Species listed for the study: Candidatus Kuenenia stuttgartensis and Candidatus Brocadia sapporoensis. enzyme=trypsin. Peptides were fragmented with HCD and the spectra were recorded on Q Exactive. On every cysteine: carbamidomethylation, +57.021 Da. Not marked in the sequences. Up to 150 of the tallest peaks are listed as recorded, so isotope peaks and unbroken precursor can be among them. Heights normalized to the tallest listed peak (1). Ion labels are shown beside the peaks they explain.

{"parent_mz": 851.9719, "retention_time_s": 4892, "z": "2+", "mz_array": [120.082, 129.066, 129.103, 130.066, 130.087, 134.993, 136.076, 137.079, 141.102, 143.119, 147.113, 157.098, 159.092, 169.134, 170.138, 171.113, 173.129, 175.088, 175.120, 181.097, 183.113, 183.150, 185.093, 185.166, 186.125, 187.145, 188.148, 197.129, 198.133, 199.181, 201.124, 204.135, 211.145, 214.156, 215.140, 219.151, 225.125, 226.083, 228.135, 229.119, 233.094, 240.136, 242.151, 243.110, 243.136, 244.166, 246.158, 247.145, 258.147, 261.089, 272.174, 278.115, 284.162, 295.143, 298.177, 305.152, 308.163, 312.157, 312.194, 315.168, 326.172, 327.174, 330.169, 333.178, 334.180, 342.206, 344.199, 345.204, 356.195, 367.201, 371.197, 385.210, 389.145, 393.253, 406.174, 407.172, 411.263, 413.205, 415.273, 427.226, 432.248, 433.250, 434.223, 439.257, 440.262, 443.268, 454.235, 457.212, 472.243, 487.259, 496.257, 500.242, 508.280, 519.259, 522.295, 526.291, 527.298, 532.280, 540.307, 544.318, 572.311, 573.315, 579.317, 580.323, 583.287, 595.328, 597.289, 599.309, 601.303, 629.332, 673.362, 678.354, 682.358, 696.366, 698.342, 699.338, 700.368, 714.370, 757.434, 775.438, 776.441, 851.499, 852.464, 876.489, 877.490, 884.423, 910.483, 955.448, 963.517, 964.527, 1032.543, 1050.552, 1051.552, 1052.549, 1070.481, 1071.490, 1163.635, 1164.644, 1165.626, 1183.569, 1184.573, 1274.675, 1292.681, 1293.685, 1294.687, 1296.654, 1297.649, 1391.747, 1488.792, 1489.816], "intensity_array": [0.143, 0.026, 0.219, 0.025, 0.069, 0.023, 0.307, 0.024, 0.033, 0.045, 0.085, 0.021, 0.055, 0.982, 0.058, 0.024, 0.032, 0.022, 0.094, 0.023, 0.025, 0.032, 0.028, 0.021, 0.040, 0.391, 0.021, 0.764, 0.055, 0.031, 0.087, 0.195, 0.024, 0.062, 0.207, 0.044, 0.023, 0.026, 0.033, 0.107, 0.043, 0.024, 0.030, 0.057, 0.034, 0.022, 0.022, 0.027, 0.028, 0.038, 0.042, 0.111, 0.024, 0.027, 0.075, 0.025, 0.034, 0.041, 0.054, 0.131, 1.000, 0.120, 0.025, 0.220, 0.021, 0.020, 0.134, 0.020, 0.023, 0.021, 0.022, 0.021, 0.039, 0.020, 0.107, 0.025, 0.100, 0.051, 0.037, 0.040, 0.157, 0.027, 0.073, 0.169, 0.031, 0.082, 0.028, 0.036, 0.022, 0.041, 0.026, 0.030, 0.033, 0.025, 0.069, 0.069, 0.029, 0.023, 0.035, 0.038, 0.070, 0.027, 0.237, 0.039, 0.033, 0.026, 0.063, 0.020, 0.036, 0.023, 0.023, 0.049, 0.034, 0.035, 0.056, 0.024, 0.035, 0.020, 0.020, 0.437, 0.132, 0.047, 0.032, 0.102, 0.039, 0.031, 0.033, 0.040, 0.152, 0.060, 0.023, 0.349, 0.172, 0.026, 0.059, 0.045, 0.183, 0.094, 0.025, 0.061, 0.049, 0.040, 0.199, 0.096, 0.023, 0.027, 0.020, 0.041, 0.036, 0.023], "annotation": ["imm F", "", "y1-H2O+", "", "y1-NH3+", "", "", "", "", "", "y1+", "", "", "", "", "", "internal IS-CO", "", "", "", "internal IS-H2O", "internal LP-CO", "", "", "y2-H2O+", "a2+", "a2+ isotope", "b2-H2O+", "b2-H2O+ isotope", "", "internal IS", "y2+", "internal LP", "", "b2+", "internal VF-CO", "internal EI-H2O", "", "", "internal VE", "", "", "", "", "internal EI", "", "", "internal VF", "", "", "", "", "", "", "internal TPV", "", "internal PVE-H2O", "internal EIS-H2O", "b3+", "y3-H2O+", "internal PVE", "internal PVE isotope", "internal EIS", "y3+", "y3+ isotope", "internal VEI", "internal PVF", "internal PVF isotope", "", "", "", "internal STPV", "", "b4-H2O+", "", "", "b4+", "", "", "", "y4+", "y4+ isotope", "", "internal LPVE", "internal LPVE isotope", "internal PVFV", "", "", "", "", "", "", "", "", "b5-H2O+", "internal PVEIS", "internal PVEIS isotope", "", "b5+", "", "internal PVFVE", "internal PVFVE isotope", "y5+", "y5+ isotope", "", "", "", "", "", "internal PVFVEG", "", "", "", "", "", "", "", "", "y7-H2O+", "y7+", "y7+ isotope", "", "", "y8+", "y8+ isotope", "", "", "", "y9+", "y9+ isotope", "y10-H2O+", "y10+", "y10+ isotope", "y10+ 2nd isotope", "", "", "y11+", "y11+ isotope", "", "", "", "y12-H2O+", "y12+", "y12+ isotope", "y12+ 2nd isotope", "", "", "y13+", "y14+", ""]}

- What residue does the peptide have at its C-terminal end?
  The residue is lysine (K).

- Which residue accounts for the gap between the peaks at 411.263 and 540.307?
  Delta = 129.044; match: glutamate (E) (residue mass 129.043).

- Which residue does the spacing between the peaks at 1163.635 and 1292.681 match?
  Subtraction gives 129.046, which matches the residue mass of glutamate (E) (129.043).

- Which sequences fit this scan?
  TLPVEISSTPVFVEGK
Probability: 99%

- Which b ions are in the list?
  b2, b3, b4 and b5.

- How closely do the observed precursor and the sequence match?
  The error is +6.1 ppm, given a calculated m/z of 851.9667.

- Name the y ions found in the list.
  y1, y2, y3, y4, y5, y7, y8, y9, y10, y11, y12, y13 and y14.